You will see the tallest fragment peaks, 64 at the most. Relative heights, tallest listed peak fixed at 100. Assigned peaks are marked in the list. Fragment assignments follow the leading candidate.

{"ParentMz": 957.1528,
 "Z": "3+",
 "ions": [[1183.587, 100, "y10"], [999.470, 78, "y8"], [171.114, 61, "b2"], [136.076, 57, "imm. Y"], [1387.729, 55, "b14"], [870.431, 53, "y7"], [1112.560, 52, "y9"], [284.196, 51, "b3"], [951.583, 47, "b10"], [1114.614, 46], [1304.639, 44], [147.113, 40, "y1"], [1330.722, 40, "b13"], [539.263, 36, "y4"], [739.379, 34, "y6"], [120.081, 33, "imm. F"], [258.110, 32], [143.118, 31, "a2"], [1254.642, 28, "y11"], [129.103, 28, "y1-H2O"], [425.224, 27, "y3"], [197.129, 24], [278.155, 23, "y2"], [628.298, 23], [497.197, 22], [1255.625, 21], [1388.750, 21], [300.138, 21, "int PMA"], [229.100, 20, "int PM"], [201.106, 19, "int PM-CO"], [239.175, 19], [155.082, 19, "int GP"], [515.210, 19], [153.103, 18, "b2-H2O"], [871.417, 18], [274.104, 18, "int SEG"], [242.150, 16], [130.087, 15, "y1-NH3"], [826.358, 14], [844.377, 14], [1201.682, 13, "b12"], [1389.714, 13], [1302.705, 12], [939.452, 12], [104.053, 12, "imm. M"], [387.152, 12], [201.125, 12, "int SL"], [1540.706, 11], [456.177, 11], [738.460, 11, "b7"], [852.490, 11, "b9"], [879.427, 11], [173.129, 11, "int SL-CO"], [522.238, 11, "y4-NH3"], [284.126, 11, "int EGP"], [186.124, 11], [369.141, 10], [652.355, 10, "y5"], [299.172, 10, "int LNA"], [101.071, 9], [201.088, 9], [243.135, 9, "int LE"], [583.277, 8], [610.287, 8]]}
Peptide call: VALLNARGGVYSEGPMAALEMSLNFMK
Conf.: 0.99
Mass error: +1.0 ppm
Explained intensity: 71%
Bond coverage: 19 of 26
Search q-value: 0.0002
Organism: Bacillus subtilis
Precursor neutral mass: 2868.437 Da
Residues whose order the peaks leave open: V1-A2, L4-R7, Y11-S12, P15-M16

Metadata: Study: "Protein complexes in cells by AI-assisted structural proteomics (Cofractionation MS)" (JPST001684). The sample derives from Bacillus subtilis subsp. subtilis str. 168. Conditions of this sample: strain: 168. The digesting enzyme was trypsin. Which instrument? Q Exactive.